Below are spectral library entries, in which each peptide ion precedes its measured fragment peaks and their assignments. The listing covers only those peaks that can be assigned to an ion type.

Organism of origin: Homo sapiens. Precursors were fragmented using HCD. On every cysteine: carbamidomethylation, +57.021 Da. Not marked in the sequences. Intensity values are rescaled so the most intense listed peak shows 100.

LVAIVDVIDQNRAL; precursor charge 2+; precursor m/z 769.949
185.129   10% "y_2-H2O" | 185.165   61% "a_2" | 213.160   61% "b_2" | 284.198   100% "b_3" | 369.286   25% "a_4"
397.281   22% "b_4" | 473.288   6% "y_4" | 601.344   25% "y_5" | 611.375   11% "b_6" | 716.366   40% "y_6"
829.454   35% "y_7" | 928.522   10% "y_8" | 1043.555   60% "y_9" | 1142.615   69% "y_10" | 1255.693   12% "y_11"
1326.738   22% "y_12"
Certainty: 99%

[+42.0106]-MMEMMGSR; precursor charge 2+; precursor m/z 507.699
104.053   92% "imm(M)" | 146.064   27% "a_1" | 158.093   2% "y_1-NH3" | 174.059   14% "b_1" | 175.119   12% "y_1"
233.096   20% "internal ME-CO" | 261.091   42% "internal ME" | 262.151   3% "y_2" | 305.099   19% "b_2" | 319.173   19% "y_3"
421.171   9% "y_7++" | 433.186   2% "y_4-NH3" | 434.141   13% "b_3" | 450.213   40% "y_4" | 581.254   100% "y_5"
692.285   12% "y_6-H2O" | 710.297   91% "y_6" | 841.338   49% "y_7"
Certainty: 99%

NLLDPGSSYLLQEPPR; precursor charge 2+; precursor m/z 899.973
136.076   2% "imm(Y)" | 155.082   3% "internal PG" | 175.119   8% "y_1" | 200.140   71% "a_2" | 201.124   1% "internal LD-CO"
213.087   1% "internal DP" | 224.103   1% "internal PGS-H2O" | 227.176   1% "internal LL" | 228.134   38% "b_2" | 229.119   2% "internal LD"
242.114   3% "internal PGS" | 255.145   1% "y_2-NH3" | 272.172   2% "y_2" | 323.208   4% "b_3-H2O" | 324.192   5% "b_3-NH3"
329.146   2% "internal PGSS" | 341.219   18% "b_3" | 342.203   4% "internal LLD" | 351.215   2% "y_3-H2O" | 352.199   4% "y_3-NH3"
369.225   41% "y_3" | 439.218   3% "b_4-NH3" | 456.246   5% "b_4" | 492.210   3% "internal PGSSY" | 498.268   6% "y_4"
605.294   3% "internal PGSSYL" | 626.326   10% "y_5" | 672.352   10% "y_12++" | 739.410   14% "y_6" | 852.495   10% "y_7"
1015.558   7% "y_8" | 1102.590   10% "y_9" | 1189.620   6% "y_10" | 1246.643   11% "y_11" | 1325.687   3% "y_12-H2O"
1326.681   4% "y_12-NH3" | 1343.696   100% "y_12" | 1430.726   1% "b_13" | 1440.709   2% "y_13-H2O" | 1441.705   2% "y_13-NH3"
1458.724   20% "y_13" | 1571.804   5% "y_14"
Certainty: 99%

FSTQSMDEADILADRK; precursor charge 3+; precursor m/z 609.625
101.071   12% "imm(Q)" | 102.055   24% "imm(E)" | 104.053   4% "imm(M)" | 120.081   100% "imm(F)" | 129.102   20% "y_1-H2O"
130.086   14% "y_1-NH3" | 147.113   26% "y_1" | 201.087   5% "internal EA" | 207.112   29% "a_2" | 212.104   4% "internal TQ-H2O"
217.098   5% "b_2-H2O" | 230.113   10% "internal TQ" | 235.108   11% "b_2" | 245.076   6% "internal DE" | 303.213   13% "y_2"
318.145   11% "b_3-H2O" | 489.277   30% "y_4" | 573.291   6% "y_10++" | 602.360   30% "y_5" | 638.812   4% "y_11++"
682.324   27% "y_12++" | 715.438   19% "y_6" | 737.359   5% "y_13-H2O++" | 737.848   19% "y_13-NH3++" | 746.358   5% "y_13++"
796.882   6% "y_14++" | 797.383   12% "y_14++ isotope" | 830.471   18% "y_7" | 840.388   5% "y_15++" | 901.500   16% "y_8"
1030.547   6% "y_9" | 1145.582   6% "y_10" | 1363.635   11% "y_12"
Certainty: 99%